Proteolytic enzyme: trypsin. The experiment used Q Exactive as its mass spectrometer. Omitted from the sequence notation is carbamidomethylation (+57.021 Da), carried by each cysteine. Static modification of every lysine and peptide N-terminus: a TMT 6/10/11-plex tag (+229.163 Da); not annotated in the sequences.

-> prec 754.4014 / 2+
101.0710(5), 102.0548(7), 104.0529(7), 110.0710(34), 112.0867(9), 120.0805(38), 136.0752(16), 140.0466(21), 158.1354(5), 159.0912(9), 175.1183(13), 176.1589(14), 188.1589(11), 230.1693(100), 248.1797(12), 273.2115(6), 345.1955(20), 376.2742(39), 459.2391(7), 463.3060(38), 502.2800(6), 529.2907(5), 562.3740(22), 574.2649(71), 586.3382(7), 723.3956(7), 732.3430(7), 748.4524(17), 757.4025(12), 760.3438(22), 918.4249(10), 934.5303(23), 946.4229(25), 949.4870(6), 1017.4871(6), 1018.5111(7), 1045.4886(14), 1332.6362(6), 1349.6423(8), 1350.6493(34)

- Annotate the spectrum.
  159.0912	immonium W
230.1693	intact tag
345.1955	b1
376.2742	y1
459.2391	b2
463.3060	y2
562.3740	y3
574.2649	b3
748.4524	y4
760.3438	b4
918.4249	a5
934.5303	y5
946.4229	b5
1045.4886	b6

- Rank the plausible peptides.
  DNDWWVSK
ID confidence: 0.99
Alternatives: n/a

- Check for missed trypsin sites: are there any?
  No.

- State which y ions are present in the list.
  y1, y2, y3, y4 and y5.

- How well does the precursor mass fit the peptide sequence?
  +0.6 ppm, based on a calculated m/z of 754.4009.

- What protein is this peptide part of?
  Actin-related protein 2/3 complex subunit (NEMVEDRAFT_v1g236117, A7SZA7), residues 131 to 138.